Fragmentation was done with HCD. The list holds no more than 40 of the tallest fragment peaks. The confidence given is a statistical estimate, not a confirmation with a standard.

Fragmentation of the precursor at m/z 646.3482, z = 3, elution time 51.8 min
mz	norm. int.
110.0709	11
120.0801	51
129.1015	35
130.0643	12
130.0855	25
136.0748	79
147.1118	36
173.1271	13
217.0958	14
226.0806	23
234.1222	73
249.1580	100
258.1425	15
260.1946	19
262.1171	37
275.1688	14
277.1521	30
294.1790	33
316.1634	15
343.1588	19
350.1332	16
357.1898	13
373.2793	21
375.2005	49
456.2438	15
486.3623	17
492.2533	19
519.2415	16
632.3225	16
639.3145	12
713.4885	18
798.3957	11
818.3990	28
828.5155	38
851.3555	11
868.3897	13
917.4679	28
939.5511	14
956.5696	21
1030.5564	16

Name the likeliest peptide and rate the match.
YIYGENQLQDVQILLK
Confidence: almost certain
Other contenders: none close

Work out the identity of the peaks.
249.16 → a(2)
136.07 → Imm-Y
828.52 → y(7)
147.11 → y(1)
129.10 → y(1)-H2O
277.15 → b(2)
130.09 → y(1)-NH3
956.57 → y(8)
373.28 → y(3)
260.19 → y(2)
343.16 → int QDV
713.49 → y(6)
486.36 → y(4)
350.13 → int YGE
456.24 → int LQDV
939.55 → y(8)-NH3
851.36 → b(7)-NH3

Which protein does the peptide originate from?
UBX domain-containing protein 2B (UBXN2B, Q14CS0), residues 132 to 147.